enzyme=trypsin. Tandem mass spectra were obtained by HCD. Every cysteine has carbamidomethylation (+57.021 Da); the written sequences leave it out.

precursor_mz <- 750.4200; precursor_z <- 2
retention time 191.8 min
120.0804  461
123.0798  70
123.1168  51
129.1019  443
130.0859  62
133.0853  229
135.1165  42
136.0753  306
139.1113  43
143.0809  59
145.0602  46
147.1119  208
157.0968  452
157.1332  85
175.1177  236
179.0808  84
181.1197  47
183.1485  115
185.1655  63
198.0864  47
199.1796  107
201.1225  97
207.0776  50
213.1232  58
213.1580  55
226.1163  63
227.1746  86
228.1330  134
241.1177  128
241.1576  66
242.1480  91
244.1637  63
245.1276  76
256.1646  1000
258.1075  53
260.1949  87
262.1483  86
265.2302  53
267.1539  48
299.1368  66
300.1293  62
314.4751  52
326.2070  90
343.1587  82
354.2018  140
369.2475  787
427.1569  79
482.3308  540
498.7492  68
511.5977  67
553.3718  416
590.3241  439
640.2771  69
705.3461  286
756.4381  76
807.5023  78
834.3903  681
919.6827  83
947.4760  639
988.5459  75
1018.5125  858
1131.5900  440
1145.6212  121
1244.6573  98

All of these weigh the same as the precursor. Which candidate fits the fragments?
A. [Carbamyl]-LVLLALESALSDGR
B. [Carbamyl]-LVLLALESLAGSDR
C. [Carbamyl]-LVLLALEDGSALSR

Answer: C

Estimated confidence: 0.99
Labelled peaks: 175.1177 = y1, 262.1483 = y2, 590.3241 = y6, 705.3461 = y7, 834.3903 = y8, 947.4760 = y9, 1018.5125 = y10, 1131.5900 = y11, 157.0968 = b1, 256.1646 = b2, 369.2475 = b3, 482.3308 = b4, 553.3718 = b5, 245.1276 = y2-NH3, 129.1019 = a1, 145.0602 = int GS, 185.1655 = int VL-CO, 199.1796 = int LL-CO, 201.1225 = int LS, 213.1580 = int VL, 227.1746 = int LL